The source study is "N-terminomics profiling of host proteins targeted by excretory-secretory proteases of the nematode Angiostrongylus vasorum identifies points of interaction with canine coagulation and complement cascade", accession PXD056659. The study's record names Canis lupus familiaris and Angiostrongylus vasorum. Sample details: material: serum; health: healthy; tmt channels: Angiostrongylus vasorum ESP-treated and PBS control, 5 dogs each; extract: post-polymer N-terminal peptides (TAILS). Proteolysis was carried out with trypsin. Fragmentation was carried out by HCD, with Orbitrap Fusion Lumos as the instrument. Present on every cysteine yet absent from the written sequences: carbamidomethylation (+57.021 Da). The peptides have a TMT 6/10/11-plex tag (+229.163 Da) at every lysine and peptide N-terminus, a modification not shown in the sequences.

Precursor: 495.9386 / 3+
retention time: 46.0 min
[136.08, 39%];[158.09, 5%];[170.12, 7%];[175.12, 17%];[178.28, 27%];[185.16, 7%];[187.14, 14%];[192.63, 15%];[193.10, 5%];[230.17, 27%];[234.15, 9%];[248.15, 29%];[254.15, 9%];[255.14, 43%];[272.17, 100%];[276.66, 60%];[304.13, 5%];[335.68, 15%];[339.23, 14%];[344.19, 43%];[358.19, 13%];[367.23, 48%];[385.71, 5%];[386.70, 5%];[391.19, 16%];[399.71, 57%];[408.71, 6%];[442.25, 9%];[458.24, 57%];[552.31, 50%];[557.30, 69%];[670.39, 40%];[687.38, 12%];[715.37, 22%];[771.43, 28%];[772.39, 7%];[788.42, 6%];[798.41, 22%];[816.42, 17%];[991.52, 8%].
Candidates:
  HQGYTLVGEPR (confidence 99%)
Chemical formula: C63[13C]4H105N18[15N]O19; Share of listed intensity explained: 80%; Protein match: Complement component 4 binding protein alpha (LOC100855476, A0A8C0YYV5); Precursor neutral mass: 1484.794 Da; Residues whose order the peaks leave open: G8-E9
Peak annotations: 136.08 (Y immonium), 158.09 (y(1)-NH3), 175.12 (y(1)), 230.17 (tag ion), 248.15 (b(2)++), 255.14 (y(2)-NH3), 272.17 (y(2)), 276.66 (b(3)++), 339.23 (a(1)), 358.19 (b(4)++), 367.23 (b(1)), 399.71 (b(5)-H2O++), 408.71 (b(5)++), 458.24 (y(4)), 552.31 (b(3)), 557.30 (y(5)), 670.39 (y(6)), 687.38 (a(4)), 715.37 (b(4)), 771.43 (y(7)), 788.42 (a(5)), 798.41 (b(5)-H2O), 816.42 (b(5)), 991.52 (y(9))